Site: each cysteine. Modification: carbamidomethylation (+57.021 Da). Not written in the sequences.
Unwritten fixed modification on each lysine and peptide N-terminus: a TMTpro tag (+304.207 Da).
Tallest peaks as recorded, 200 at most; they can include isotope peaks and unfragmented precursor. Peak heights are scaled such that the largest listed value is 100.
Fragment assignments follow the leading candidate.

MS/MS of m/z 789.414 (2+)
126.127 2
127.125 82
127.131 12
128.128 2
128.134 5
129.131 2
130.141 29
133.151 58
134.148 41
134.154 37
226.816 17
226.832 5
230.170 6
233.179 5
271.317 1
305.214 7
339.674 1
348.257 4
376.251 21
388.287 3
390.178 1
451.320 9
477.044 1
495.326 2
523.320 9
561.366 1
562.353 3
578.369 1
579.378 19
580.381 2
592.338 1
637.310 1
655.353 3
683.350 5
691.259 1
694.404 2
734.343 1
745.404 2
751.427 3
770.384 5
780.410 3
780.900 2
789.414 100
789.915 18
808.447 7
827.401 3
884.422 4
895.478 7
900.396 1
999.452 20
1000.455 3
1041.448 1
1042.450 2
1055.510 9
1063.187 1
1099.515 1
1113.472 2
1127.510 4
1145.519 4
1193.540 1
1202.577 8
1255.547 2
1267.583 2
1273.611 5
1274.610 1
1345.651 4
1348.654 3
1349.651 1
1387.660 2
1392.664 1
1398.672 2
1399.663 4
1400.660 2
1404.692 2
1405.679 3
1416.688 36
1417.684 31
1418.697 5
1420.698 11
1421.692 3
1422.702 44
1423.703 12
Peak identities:
- tag reporter, 126.13
- tag reporter, 127.13
- tag reporter, 127.13
- tag reporter, 128.13
- tag reporter, 128.13
- tag reporter, 129.13
- tag reporter, 130.14
- tag reporter, 133.15
- tag reporter, 134.15
- tag reporter, 134.15
- intact tag, 305.21
- a1, 348.26
- b1, 376.25
- y1, 451.32
- a2, 495.33
- b2, 523.32
- y2-18, 561.37
- y2-17, 562.35
- y2, 579.38
- y2 iso1, 580.38
- a3, 655.35
- b3, 683.35
- y3, 694.40
- y4, 751.43
- b4, 770.38
- precursor-18^2, 780.41
- precursor-17^2, 780.90
- precursor^2, 789.41
- precursor^2 iso1, 789.92
- y5, 808.45
- b5, 827.40
- b6, 884.42
- y6, 895.48
- b7, 999.45
- b7 iso1, 1000.46
- y7, 1055.51
- a8, 1099.52
- b8, 1127.51
- y8, 1202.58
Putative peptide: AFCSGGDQK, 99%
PTMs: only the fixed ones | Monoisotopic mass: 1576.8165 Da | Matched intensity: 70% | Bonds covered: 8 of 8 | Stretches of unproven order: none

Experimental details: Proteins were digested with trypsin. Instrument used: Orbitrap Fusion Lumos.